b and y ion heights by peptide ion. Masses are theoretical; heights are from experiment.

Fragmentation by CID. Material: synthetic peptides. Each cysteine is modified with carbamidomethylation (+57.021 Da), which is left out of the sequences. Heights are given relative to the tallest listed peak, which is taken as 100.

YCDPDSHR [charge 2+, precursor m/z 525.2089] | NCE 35
175.119 7 y1
257.622 1 y4^2
306.148 3 y5^2
312.178 3 y2
324.101 30 b2
363.662 2 y6^2
399.210 15 y3
438.153 2 b7^2
439.128 44 b3
443.677 22 y7^2
514.237 5 y4
536.181 1 b4
611.290 100 y5
651.208 5 b5
726.317 85 y6
738.240 2 b6
875.299 7 b7
886.347 5 y7

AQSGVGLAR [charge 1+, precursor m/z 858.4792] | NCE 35
246.156 5 y2
287.135 10 b3
344.156 15 b4
359.240 12 y3
416.262 50 y4
443.225 23 b5
500.246 22 b6
515.330 30 y5
572.352 89 y6
613.330 58 b7
659.383 100 y7
684.367 58 b8
787.442 19 y8

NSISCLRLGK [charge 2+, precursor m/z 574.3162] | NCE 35
202.082 6 b2
204.134 4 y2
315.166 17 b3
317.218 7 y3
373.721 1 y6^2
402.198 4 b4
416.211 1 b7^2
417.237 8 y7^2
473.319 38 y4
473.779 38 y8^2
501.263 1 b9^2
517.295 29 y9^2
562.229 1 b5
586.404 10 y5
675.313 1 b6
746.434 19 y6
831.414 10 b7
833.466 100 y7
944.498 7 b8
946.550 16 y8
1001.520 8 b9
1033.582 1 y9

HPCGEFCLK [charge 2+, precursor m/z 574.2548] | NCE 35
235.119 21 b2
260.197 1 y2
291.110 1 b5^2
364.645 1 b6^2
377.184 7 y6^2
395.150 1 b3
420.228 1 y3
452.171 1 b4
457.199 1 y7^2
501.202 1 b8^2
505.725 100 y8^2
567.296 6 y4
581.214 1 b5
696.339 1 y5
728.282 1 b6
753.360 17 y6
888.313 2 b7
913.391 37 y7
1001.397 4 b8
1010.443 14 y8

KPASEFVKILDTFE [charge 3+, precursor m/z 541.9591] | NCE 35
226.155 1 b2
257.137 1 b5^2
295.129 7 y2
297.192 1 b3
380.205 1 b7^2
384.224 1 b4
396.177 2 y3
433.237 1 y7^2
444.253 2 b8^2
500.795 3 b9^2
511.203 23 y4
513.267 3 b5
557.337 51 b10^2
614.850 9 b11^2
620.827 1 y10^2
624.288 1 y5
660.335 1 b6
665.374 21 b12^2
737.372 2 y6
738.909 100 b13^2
748.388 2 y13^2
759.404 4 b7
865.467 1 y7
887.499 1 b8
964.535 1 y8
1000.583 1 b9
1113.667 1 b10
1228.694 1 b11
1329.741 1 b12

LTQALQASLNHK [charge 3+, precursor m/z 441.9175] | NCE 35
147.113 1 y1
215.139 10 b2
256.153 1 y4^2
284.172 1 y2
299.669 1 y5^2
335.188 1 y6^2
343.198 1 b3
398.215 2 y3
399.217 2 y7^2
414.235 2 b4
455.759 4 y8^2
491.277 18 y9^2
511.299 1 y4
527.319 1 b5
555.307 100 y10^2
589.320 1 b11^2
598.331 4 y5
605.831 36 y11^2
655.377 1 b6
669.368 3 y6
726.414 1 b7
797.426 1 y7
813.446 1 b8
910.510 1 y8
926.531 1 b9
981.548 1 y9

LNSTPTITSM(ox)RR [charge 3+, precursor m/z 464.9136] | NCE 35
166.114 1 y2^2
175.119 1 y1
228.134 15 b2
283.147 1 y4^2
315.166 2 b3
331.220 1 y2
333.671 1 y5^2
390.213 1 y6^2
416.214 2 b4
478.255 1 y3
489.263 36 y8^2
513.267 1 b5
539.787 12 y9^2
565.287 3 y4
583.303 100 y10^2
609.811 1 b11^2
614.314 1 b6
640.325 25 y11^2
727.398 1 b7
779.419 1 y6
915.478 1 b9

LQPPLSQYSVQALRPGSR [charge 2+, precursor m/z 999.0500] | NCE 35
319.172 1 y3
339.203 1 b3
416.225 10 y4
436.255 1 b4
492.291 1 y9^2
549.340 1 b5
572.326 1 y5
617.339 1 y11^2
636.372 1 b6
681.368 2 y12^2
685.410 1 y6
724.884 2 y13^2
756.448 2 y7
764.430 1 b7
781.426 1 y14^2
791.441 2 b14^2
829.952 3 y15^2
839.967 2 b15^2
868.478 1 b16^2
878.479 100 y16^2
884.506 1 y8
927.493 1 b8
983.574 4 y9
1014.525 1 b9
1070.607 1 y10
1113.594 1 b10
1233.670 1 y11
1241.652 1 b11
1312.690 1 b12
1361.728 1 y12
1425.774 1 b13
1448.760 1 y13
1561.844 1 y14
1581.875 7 b14
1658.897 1 y15
1678.927 1 b15
1735.949 1 b16
1755.950 2 y16
1822.981 2 b17

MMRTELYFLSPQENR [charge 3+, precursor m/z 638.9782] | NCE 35
210.098 1 b3^2
263.088 1 b2
289.162 7 y2
322.162 32 y5^2
325.143 1 b5^2
365.678 28 y6^2
381.685 1 b6^2
418.204 6 y3
419.189 2 b3
422.220 7 y7^2
463.217 6 b7^2
495.754 8 y8^2
520.237 2 b4
536.751 27 b8^2
546.263 10 y4
577.285 4 y9^2
593.293 99 b9^2
633.828 1 y10^2
643.316 3 y5
649.280 3 b5
685.336 2 b11^2
698.349 1 y11^2
730.348 100 y6
748.873 1 y12^2
749.365 4 b12^2
762.364 7 b6
813.886 3 b13^2
826.923 4 y13^2
843.432 17 y7
870.908 2 b14^2
892.443 1 y14^2
925.427 14 b7
990.500 5 y8
1072.495 15 b8
1153.564 1 y9
1185.579 12 b9
1272.612 9 b10

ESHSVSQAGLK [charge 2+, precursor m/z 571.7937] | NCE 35
217.082 1 b2
260.197 2 y2
270.624 1 b5^2
302.177 1 y6^2
314.140 1 b6^2
317.218 4 y3
354.141 9 b3
378.170 1 b7^2
388.255 5 y4
395.227 2 y8^2
413.688 1 b8^2
441.173 8 b4
442.199 11 b9^2
463.756 100 y9^2
498.741 8 b10^2
507.272 21 y10^2
516.314 5 y5
540.241 14 b5
603.346 37 y6
627.273 2 b6
702.414 20 y7
755.332 2 b7
789.446 43 y8
826.369 3 b8
883.390 3 b9
926.505 2 y9
996.474 6 b10
1013.537 1 y10

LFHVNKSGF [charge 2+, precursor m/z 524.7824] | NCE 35
166.086 2 y1
223.108 2 y2
249.147 1 b4^2
261.160 2 b2
306.169 1 b5^2
310.140 1 y3
326.177 1 y6^2
370.216 1 b6^2
394.706 100 y7^2
398.219 16 b3
413.732 2 b7^2
438.235 2 y4
442.243 4 b8^2
468.240 9 y8^2
497.287 6 b4
552.278 15 y5
611.330 2 b5
651.346 20 y6
739.425 3 b6
788.405 11 y7
826.457 1 b7
883.478 1 b8
935.473 1 y8

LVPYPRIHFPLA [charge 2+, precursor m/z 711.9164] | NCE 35
203.139 1 y2
213.160 1 b2
300.192 5 y3
310.213 1 b3
349.205 1 y6^2
363.719 1 b6^2
420.261 1 b7^2
427.256 1 y7^2
447.260 3 y4
473.276 1 b4
475.782 3 y8^2
557.314 1 y9^2
562.324 2 b9^2
570.329 1 b5
584.319 2 y5
605.840 100 y10^2
610.851 3 b10^2
655.374 3 y11^2
667.393 19 b11^2
697.403 3 y6
726.430 1 b6
839.514 1 b7
853.504 1 y7
950.557 6 y8
976.573 3 b8
1113.620 1 y9
1123.641 7 b9
1210.673 6 y10
1220.694 1 b10
1309.742 1 y11
1333.778 1 b11